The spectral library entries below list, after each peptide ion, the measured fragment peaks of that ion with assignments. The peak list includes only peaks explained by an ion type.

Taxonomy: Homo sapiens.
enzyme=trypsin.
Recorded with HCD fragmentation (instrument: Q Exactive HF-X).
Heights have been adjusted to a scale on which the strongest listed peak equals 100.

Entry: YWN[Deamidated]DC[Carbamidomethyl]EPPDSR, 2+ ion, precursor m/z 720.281
picco 136.076: 49 Y immonium
picco 159.092: 23 W immonium
picco 175.119: 6 y1
picco 262.151: 66 y2
picco 290.080: 5 internal C[Carbamidomethyl]E
picco 322.155: 56 a2
picco 350.149: 23 b2
picco 377.176: 5 y3
picco 417.141: 7 internal WN[Deamidated]D
picco 474.230: 10 y4
picco 520.132: 4 internal N[Deamidated]DC[Carbamidomethyl]E
picco 554.258: 6 y5-NH3
picco 571.283: 100 y5
picco 638.748: 8 y10 2+
picco 700.325: 8 y6
picco 860.354: 27 y7
picco 975.383: 16 y8
picco 1072.392: 4 y9-H2O
picco 1073.382: 5 y9-NH3
picco 1090.410: 94 y9
Estimated confidence: 0.99

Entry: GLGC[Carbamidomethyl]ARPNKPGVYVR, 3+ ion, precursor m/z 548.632
picco 133.043: 4 C(cam) immonium
picco 143.118: 72 a2
picco 171.113: 16 b2
picco 175.119: 10 y1
picco 228.134: 4 b3
picco 345.699: 23 y6 2+
picco 437.252: 4 y3
picco 445.197: 4 internal GC[Carbamidomethyl]AR
picco 491.930: 5 y13 3+
picco 529.625: 4 y14 3+
picco 536.319: 3 y4
picco 593.341: 17 y5
picco 615.302: 3 b6
picco 628.868: 8 y11 2+
picco 690.393: 32 y6
picco 708.877: 13 y12 2+
picco 728.877: 12 y13-NH3 2+
picco 737.391: 100 y13 2+
picco 954.497: 12 b9
picco 1029.583: 4 y9
Estimated confidence: 0.99